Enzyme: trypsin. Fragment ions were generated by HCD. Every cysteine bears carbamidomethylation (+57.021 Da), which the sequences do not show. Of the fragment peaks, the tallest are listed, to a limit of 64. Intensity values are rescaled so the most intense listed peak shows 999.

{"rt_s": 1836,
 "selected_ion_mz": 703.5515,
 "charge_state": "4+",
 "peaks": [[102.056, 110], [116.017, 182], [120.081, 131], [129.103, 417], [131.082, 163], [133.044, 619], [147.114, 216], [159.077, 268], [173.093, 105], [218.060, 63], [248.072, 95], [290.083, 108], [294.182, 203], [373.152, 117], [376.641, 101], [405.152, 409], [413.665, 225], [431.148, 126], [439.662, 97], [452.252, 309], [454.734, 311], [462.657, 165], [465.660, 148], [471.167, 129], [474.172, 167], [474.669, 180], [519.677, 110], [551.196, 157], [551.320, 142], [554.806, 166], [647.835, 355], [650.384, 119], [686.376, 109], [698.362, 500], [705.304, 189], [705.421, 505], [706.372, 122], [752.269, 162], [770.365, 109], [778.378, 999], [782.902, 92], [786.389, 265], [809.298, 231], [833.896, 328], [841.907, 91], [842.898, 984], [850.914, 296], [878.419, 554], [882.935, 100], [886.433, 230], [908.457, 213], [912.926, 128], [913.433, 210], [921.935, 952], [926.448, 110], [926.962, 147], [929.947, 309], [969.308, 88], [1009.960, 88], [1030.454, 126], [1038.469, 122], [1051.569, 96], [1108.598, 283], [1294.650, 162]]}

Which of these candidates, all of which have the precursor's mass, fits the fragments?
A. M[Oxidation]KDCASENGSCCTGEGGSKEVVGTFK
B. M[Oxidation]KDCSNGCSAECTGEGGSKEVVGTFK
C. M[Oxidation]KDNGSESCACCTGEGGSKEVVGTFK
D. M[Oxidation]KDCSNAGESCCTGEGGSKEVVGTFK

M[Oxidation]KDCSNGCSAECTGEGGSKEVVGTFK, labeled B.

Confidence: 99%
Matched peaks:
147.114: y1
294.182: y2
452.252: y4
551.320: y5
650.384: y6
1051.569: y10
1108.598: y11
554.806: y11++
1294.650: y13
647.835: y13++
698.362: y14++
778.378: y15++
842.898: y16++
878.419: y17++
921.935: y18++
1030.454: y20++
551.196: b4
752.269: b6
376.641: b6++
809.298: b7
405.152: b7++
969.308: b8
129.103: y1-H2O
833.896: y16-H2O++
912.926: y18-H2O++
913.433: y18-NH3++
373.152: b3-H2O
519.677: b9-H2O++
131.082: int. SA-CO
159.077: int. SA
218.060: int. GC
248.072: int. CS
290.083: int. EC
102.056: imm E
120.081: imm F
133.044: imm C(cam)